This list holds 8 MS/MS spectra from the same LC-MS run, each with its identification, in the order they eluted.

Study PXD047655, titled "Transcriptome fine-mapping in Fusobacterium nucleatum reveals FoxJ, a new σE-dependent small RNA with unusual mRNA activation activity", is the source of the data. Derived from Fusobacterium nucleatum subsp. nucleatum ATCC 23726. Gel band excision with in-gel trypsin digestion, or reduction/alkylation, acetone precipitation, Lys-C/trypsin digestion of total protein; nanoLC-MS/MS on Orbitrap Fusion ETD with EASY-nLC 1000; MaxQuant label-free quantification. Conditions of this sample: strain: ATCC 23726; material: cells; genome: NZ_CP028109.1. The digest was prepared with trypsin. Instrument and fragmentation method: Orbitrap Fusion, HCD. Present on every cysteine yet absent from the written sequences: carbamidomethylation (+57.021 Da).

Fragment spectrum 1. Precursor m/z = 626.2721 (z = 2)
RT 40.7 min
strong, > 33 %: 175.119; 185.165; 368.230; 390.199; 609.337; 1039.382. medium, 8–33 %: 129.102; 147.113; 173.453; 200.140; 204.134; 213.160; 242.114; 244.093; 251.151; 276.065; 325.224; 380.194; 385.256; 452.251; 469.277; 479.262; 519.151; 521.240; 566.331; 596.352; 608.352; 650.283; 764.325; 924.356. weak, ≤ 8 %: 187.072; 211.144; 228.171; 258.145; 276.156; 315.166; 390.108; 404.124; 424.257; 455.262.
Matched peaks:
147.113 → y1+ +K
204.134 → y2+ +G
390.199 → y4+ +GE
521.240 → y5+ +M
650.283 → y6+ +E
764.325 → y7+ +N
924.356 → y8+ +C
1039.382 → y9+ +D
213.160 → b2+ +VI
129.102 → y1-H2O+
315.166 → y3-H2O+
185.165 → a2+
187.072 → GE internal
244.093 → NE internal
276.065 → DC internal
390.108 → DCN internal
404.124 → CNE internal
519.151 → DCNE internal
Hits:
1. VIDCNEMGEGK (0.99)

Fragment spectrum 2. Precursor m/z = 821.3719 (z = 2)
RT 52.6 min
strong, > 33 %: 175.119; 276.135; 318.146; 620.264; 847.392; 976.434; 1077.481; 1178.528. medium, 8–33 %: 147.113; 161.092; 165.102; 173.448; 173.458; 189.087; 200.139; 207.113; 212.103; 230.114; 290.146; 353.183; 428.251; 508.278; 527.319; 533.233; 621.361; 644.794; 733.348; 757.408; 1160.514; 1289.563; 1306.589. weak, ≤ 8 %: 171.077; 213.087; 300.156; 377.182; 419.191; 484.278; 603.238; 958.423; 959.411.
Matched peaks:
175.119 → y1+ +R
290.146 → y2+ +D
419.191 → y3+ +E
533.233 → y4+ +N
620.264 → y5+ +S
733.348 → y6+ +I
847.392 → y7+ +N
976.434 → y8+ +E
1077.481 → y9+ +T
1178.528 → y10+ +T
1306.589 → y11+ +Q
189.087 → b2+ +TS
603.238 → y5-NH3+
958.423 → y8-H2O+
959.411 → y8-NH3+
1160.514 → y10-H2O+
1289.563 → y11-NH3+
644.794 → y11-H2O++
171.077 → b2-H2O+
318.146 → b3-H2O+
161.092 → a2+
212.103 → QT-H2O internal
230.114 → QT internal
276.135 → FQ internal
377.182 → FQT internal
Hits:
1. TSFQTTENISNEDR (0.99)

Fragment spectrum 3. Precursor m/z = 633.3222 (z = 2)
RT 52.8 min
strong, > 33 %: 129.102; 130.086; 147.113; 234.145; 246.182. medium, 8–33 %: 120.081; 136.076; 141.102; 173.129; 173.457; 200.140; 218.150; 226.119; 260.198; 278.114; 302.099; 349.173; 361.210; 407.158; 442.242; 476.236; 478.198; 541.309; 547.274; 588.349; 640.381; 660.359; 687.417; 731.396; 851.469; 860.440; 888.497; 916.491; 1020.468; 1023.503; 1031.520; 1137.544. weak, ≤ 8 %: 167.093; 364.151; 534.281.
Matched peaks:
147.113 → y1+ +K
246.182 → y2+ +V
361.210 → y3+ +D
476.236 → y4+ +D
547.274 → y5+ +A
660.359 → y6+ +L
731.396 → y7+ +A
860.440 → y8+ +E
1023.503 → y9+ +Y
1137.544 → y10+ +N
1020.468 → b9+
129.102 → y1-H2O+
130.086 → y1-NH3+
226.119 → b2-NH3+
278.114 → NY internal
302.099 → ADD internal
364.151 → YEA internal
407.158 → NYE internal
478.198 → NYEA internal
136.076 → imm. Y
Hits:
1. KNYEALADDVK (0.99)

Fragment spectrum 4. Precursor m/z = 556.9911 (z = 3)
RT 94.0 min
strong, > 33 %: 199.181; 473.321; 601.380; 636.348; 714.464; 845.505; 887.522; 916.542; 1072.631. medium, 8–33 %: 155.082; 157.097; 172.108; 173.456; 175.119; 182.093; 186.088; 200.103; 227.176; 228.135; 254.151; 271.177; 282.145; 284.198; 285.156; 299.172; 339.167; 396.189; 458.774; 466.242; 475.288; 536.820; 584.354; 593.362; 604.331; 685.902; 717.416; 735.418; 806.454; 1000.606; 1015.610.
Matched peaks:
175.119 → y1+ +R
473.321 → y4+ +GIK
601.380 → y5+ +Q
714.464 → y6+ +L
845.505 → y7+ +M
916.542 → y8+ +A
458.774 → y8++
1015.610 → y9+ +V
1072.631 → y10+ +G
536.820 → y10++
593.362 → y11++ +I
685.902 → y14++ +GGA
200.103 → b2+ +QA
299.172 → b3+ +V
584.354 → y5-NH3+
182.093 → b2-H2O+
282.145 → b3-NH3+
339.167 → b4-NH3+
396.189 → b5-NH3+
466.242 → b6-H2O+
636.348 → b8-H2O+
735.418 → b9-H2O+
806.454 → b10-H2O+
172.108 → a2+
271.177 → a3+
157.097 → VG internal
186.088 → QG internal
228.135 → AVG internal
285.156 → AVGG internal
Hits:
1. QAVGGAIGVAMLQGIKR (0.99)
Probable second peptide in the scan: IIGLLEASGIK/2 at m/z 557.35, with b2+ 227.176, b3+ 284.198, y5+ 475.288, y6+ 604.331, y7+ 717.416, y9+ 887.522, y10+ 1000.606

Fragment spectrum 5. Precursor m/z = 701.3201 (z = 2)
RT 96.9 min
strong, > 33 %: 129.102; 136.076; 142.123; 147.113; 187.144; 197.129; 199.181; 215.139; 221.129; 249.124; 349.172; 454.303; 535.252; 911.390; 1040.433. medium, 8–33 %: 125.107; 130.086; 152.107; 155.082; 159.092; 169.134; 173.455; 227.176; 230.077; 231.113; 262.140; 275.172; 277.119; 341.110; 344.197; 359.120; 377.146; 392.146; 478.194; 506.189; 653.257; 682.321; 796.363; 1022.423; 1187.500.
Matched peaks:
147.113 → y1+ +K
262.140 → y2+ +D
349.172 → y3+ +S
535.252 → y4+ +W
682.321 → y5+ +F
796.363 → y6+ +N
911.390 → y7+ +D
1040.433 → y8+ +E
1187.500 → y9+ +F
215.139 → b2+ +LT
129.102 → y1-H2O+
130.086 → y1-NH3+
1022.423 → y8-H2O+
197.129 → b2-H2O+
344.197 → b3-H2O+
187.144 → a2+
221.129 → TF-CO internal
230.077 → DN internal
231.113 → TF-H2O internal
249.124 → TF internal
277.119 → FE internal
341.110 → EDN-H2O internal
359.120 → EDN internal
377.146 → DNF internal
392.146 → FED internal
506.189 → FEDN internal
159.092 → imm. W
Hits:
1. LTFEDNFWSDK (0.99)

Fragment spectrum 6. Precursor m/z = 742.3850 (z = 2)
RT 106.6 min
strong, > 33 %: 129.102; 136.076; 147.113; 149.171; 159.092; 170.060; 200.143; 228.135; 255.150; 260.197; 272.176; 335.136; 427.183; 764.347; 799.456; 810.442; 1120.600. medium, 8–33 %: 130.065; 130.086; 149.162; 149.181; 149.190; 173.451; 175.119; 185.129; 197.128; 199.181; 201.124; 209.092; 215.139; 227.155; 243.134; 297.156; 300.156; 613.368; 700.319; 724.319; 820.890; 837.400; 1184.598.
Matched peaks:
147.113 → y1+ +K
260.197 → y2+ +I
810.442 → y7+
1184.598 → y11+
129.102 → y1-H2O+
130.086 → y1-NH3+
1120.600 → y11-CH4SO+
272.176 → a2+
228.135 → LGG internal
159.092 → imm. W
Hits:
1. WLGGM(+15.99)LTNFSTIK (0.90)

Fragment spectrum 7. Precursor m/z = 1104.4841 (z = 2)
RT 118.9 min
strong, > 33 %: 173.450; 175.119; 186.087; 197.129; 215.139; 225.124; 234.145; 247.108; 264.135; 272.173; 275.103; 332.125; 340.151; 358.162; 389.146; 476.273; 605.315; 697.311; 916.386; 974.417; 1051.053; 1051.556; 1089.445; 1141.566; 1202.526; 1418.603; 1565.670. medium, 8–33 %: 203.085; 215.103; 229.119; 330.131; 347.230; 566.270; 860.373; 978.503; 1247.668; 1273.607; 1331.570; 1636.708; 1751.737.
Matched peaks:
175.119 → y1+ +R
566.270 → y4+ +NNY
697.311 → y5+ +M
860.373 → y6+ +Y
974.417 → y7+ +N
1089.445 → y8+ +D
1202.526 → y9+ +L
1331.570 → y10+ +E
1418.603 → y11+ +S
1565.670 → y12+ +F
1636.708 → y13+ +A
1751.737 → y14+ +D
358.162 → b3+ +EID
225.124 → b2-H2O+
340.151 → b3-H2O+
215.139 → a2+
215.103 → DV internal
229.119 → ID internal
330.131 → DVD internal
Hits:
1. EIDVDAFSELDNYMNNYR (0.99)

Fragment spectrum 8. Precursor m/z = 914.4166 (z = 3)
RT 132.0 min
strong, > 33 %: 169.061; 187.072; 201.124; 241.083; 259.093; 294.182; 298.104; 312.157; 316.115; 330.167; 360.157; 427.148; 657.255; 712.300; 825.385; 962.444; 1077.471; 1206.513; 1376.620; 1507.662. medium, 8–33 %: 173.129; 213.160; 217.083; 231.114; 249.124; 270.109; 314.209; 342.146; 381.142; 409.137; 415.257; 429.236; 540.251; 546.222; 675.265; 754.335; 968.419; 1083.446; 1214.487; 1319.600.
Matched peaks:
294.182 → y2+ +FK
540.251 → y4+ +MD
712.300 → y6+ +GD
825.385 → y7+ +L
962.444 → y8+ +H
1077.471 → y9+ +D
1206.513 → y10+ +E
1319.600 → y11+ +L
1376.620 → y12+ +G
1507.662 → y13+ +M
754.335 → y13++
187.072 → b2+ +EG
316.115 → b3+ +E
169.061 → b2-H2O+
298.104 → b3-H2O+
427.148 → b4-H2O+
675.265 → b6-H2O+
173.129 → TV-CO internal
201.124 → TV internal
213.160 → VL internal
217.083 → TD internal
231.114 → FT-H2O internal
241.083 → EE-H2O internal
249.124 → FT internal
259.093 → EE internal
312.157 → LTD-H2O internal
314.209 → TVL internal
330.167 → LTD internal
360.157 → DIM internal
415.257 → TVLT internal
429.236 → VLTD internal
Hits:
1. EGEEFTVLTDIMGLEDHLGDMDFK (0.99)